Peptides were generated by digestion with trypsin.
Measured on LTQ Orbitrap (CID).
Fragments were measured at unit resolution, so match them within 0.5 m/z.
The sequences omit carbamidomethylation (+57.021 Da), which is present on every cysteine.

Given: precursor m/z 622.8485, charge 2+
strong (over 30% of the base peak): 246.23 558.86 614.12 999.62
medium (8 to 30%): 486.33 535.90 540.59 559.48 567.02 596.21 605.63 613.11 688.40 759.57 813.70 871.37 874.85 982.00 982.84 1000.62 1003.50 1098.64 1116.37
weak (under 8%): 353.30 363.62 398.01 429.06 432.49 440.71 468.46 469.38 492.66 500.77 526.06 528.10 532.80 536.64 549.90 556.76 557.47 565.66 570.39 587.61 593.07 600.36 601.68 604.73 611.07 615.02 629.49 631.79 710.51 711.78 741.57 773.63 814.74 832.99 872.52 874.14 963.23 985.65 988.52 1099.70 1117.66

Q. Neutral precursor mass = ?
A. 1243.682 Da = 2 × (m/z − 1.00728).

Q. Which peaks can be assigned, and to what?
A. [(246.23, "y2"), (432.49, "y4"), (688.40, "y7"), (759.57, "y8"), (1003.50, "y10"), (1116.37, "y11"), (558.86, "y11 2+"), (486.33, "b4"), (557.47, "b5"), (813.70, "b8"), (999.62, "b10"), (1098.64, "b11"), (741.57, "y8-H2O"), (985.65, "y10-H2O"), (353.30, "b3-H2O"), (468.46, "b4-H2O"), (596.21, "b6-H2O"), (614.12, "parent-H2O 2+"), (814.74, "b8 iso1"), (1000.62, "b10 iso1")]

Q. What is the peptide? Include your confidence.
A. KLEDAGAKADVK (firm, 99%)